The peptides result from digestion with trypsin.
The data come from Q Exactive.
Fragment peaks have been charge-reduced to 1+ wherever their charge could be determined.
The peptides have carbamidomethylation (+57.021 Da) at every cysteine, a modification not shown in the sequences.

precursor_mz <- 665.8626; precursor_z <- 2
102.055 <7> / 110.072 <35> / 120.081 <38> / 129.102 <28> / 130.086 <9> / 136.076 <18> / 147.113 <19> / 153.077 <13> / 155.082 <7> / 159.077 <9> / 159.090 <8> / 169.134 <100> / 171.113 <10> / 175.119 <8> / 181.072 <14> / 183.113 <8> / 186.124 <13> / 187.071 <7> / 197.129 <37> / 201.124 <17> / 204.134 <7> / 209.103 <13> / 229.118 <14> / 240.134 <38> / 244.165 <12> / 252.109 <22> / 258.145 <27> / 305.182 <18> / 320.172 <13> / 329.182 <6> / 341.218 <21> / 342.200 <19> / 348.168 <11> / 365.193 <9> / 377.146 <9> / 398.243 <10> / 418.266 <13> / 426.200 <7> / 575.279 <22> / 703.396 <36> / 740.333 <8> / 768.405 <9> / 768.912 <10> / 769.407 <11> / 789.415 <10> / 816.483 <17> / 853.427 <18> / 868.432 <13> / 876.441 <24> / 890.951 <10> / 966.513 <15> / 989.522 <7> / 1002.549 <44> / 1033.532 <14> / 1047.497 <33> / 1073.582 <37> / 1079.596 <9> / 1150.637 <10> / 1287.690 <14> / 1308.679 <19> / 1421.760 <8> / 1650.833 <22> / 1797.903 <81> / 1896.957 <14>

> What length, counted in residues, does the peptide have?
Length: 14 residues.

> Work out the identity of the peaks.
[(102.055, "immonium E"), (129.102, "y1-H2O"), (130.086, "y1-NH3"), (147.113, "y1"), (159.077, "b2"), (186.124, "y2-H2O"), (204.134, "y2"), (240.134, "b3-H2O"), (258.145, "b3"), (305.182, "y3"), (329.182, "b4"), (342.200, "EVI internal"), (418.266, "y4"), (703.396, "y7"), (816.483, "y8"), (1002.549, "y10"), (1073.582, "y11")]

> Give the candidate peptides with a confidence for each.
ASVAGEIGEVITGK, almost certain, 99%

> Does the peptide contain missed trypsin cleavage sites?
None.

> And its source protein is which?
Ketimine reductase mu-crystallin (NEMVEDRAFT_v1g194939, A7SZA6), residues 261 to 274.

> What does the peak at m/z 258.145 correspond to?
mz=258.145; ion=b3; description=the first 3 residues (ASV), charge 1+